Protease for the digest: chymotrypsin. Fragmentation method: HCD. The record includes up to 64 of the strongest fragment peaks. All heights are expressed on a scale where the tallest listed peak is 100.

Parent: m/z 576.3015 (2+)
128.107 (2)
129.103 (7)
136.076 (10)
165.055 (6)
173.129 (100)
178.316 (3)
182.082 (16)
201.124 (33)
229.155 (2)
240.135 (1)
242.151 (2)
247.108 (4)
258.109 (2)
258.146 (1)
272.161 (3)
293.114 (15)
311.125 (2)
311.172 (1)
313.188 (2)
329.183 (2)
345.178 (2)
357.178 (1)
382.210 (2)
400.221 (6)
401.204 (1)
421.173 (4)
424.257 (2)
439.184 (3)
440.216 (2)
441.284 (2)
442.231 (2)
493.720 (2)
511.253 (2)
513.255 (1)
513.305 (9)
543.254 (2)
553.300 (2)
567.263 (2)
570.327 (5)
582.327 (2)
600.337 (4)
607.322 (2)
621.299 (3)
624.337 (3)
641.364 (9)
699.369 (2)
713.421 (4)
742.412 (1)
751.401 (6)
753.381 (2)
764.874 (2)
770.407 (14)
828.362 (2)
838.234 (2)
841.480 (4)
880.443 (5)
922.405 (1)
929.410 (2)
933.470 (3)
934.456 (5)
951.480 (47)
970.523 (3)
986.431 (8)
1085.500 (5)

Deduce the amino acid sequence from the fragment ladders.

Precursor m/z = 576.3015, charge = 2+, neutral mass = 1150.588 Da.

y ions in order from the C-terminus, measured from water plus a proton (19.018):
y1 182.082: +163.064 = Y
y2 311.125: +129.043 = E
y3 439.184: +128.059 = Q
y? 751.401: +312.217 = possibly R + R
y? 880.443: +129.042 = E
y? 951.480: +71.037 = A
The last y ion falls 200.12 short of MH+, which corresponds to maybe L/I + S, or T + V; order not shown

b ladder from the N-terminus, baseline proton = 1.007:
b2 201.124: +200.117 = maybe L/I + S, or T + V; order not shown
b3 272.161: +71.037 = A
b4 401.204: +129.043 = E
b6 600.337: +199.133 = maybe A + K; order not shown
b7 713.421: +113.084 = L/I
b8 841.480: +128.059 = Q
b9 970.523: +129.043 = E
How far from the last b ion to MH+ minus water? 163.06 = Y

Putting the steps together: (200.117 Da)AE(199.133 Da)LQEY. This is not a full sequence. Each L may be isoleucine.

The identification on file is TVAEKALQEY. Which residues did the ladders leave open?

- TV: calculated 200.116, observed 200.117
- KA: calculated 199.132, observed 199.133
The peptide's calculated mass is 1150.587 Da.

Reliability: 99%
Fragment ions:
| m/z | ion |
|---|---|
| 136.076 | Y immonium |
| 173.129 | a2 |
| 182.082 | y1 |
| 201.124 | b2 |
| 240.135 | int(EK-H2O) |
| 242.151 | int(LQ) |
| 258.109 | int(QE) |
| 258.146 | int(EK) |
| 272.161 | b3 |
| 293.114 | y2-H2O |
| 311.125 | y2 |
| 311.172 | int(AEK-H2O) |
| 313.188 | int(ALQ) |
| 329.183 | int(AEK) |
| 400.221 | int(AEKA) |
| 401.204 | b4 |
| 421.173 | y3-H2O |
| 439.184 | y3 |
| 441.284 | int(KALQ) |
| 442.231 | int(ALQE) |
| 582.327 | b6-H2O |
| 600.337 | b6 |
| 713.421 | b7 |
| 751.401 | y6 |
| 841.480 | b8 |
| 880.443 | y7 |
| 933.470 | y8-H2O |
| 934.456 | y8-NH3 |
| 951.480 | y8 |
| 970.523 | b9 |